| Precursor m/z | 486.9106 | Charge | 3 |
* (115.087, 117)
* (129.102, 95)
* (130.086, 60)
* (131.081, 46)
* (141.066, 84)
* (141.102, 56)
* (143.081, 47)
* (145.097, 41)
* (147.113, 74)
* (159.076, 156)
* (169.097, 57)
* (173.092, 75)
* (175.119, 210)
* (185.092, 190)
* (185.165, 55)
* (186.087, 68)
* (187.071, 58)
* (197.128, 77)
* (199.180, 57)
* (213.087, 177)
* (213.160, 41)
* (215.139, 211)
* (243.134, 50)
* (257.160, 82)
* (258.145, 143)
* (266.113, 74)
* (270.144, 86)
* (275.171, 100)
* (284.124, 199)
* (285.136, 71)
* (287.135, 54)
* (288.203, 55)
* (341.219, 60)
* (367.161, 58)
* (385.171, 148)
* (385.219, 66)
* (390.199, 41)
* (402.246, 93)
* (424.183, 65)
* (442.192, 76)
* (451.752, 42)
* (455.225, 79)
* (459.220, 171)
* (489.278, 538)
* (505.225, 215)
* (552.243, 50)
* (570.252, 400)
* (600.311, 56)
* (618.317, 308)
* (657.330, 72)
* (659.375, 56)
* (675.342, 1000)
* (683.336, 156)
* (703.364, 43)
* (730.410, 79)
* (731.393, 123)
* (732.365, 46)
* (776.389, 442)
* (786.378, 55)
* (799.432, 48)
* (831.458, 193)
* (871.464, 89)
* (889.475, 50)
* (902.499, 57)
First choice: DPATGQLTGESNLR
Assignment confidence: 99%
Calculated monoisotopic mass: 1457.7110 Da
Precursor error: -0.7 ppm
Order taken from the database: D1-P2
Peak labels: y1+ (175.119), y2+ (288.203), y3+ (402.246), y4+ (489.278), y5+ (618.317), y6+ (675.342), y7+ (776.389), y8+ (889.475), b2+ (213.087), b3+ (284.124), b4+ (385.171), b5+ (442.192), b6+ (570.252), b7+ (683.336), y3-NH3+ (385.219), y5-H2O+ (600.311), y6-H2O+ (657.330), y8-H2O+ (871.464), b3-H2O+ (266.113), b4-H2O+ (367.161), b5-H2O+ (424.183), b6-H2O+ (552.243), a2+ (185.092), int TG-CO (131.081), int TG-H2O (141.066), int PA-CO (141.102), int AT-CO (145.097), int TG (159.076), int PA (169.097), int AT (173.092), int GQ (186.087), int GE (187.071), int LT-H2O (197.128), int LT (215.139), int PAT (270.144), int TGQ (287.135), int PATGQ (455.225)

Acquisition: The digestion used trypsin. Data were collected on Q Exactive.